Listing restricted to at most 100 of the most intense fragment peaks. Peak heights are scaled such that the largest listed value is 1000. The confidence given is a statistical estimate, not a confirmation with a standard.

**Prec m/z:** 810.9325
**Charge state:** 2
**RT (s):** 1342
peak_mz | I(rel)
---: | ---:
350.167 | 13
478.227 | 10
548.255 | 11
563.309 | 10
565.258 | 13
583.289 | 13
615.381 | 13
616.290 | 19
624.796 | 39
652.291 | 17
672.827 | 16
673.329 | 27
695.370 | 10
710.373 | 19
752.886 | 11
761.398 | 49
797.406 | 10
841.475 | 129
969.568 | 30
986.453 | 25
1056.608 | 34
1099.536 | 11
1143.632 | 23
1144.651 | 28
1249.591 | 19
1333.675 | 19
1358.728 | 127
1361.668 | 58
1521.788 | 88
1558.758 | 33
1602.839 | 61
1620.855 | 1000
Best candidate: VYSQSSKPEQNLIK (near certain, 99%)
Modifications: none
Formula: C71H117N19O24
Theoretical neutral mass: 1619.8519 Da
Mass error: -0.9 ppm
Bond coverage: 10 of 13
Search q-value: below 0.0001
From protein: interstitial collagenase (LOC115154375, A0A673Z8U7)
Location: 313-326
Measured neutral mass: 1619.850 Da
Order taken from the database: P8-E9, Q10-N11, I13-K14
Peak annotations: p at 1620.855; y7 at 841.475; y12 at 1358.728; y13 at 1521.788; b12 at 1361.668; y13 2+ at 761.398; b11 2+ at 624.796; y9 at 1056.608; y8 at 969.568; y10 at 1143.632; a12 at 1333.675; b11-NH3 2+ at 616.290; b6 at 652.291; b12-NH3 2+ at 672.827; y5 at 615.381; b5 at 565.258; b3 at 350.167; y13-NH3 2+ at 752.886; y10-H2O 2+ at 563.309; b4 at 478.227; internal-PEQNLI at 695.370

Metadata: enzyme=trypsin. Source instrument: timsTOF Pro.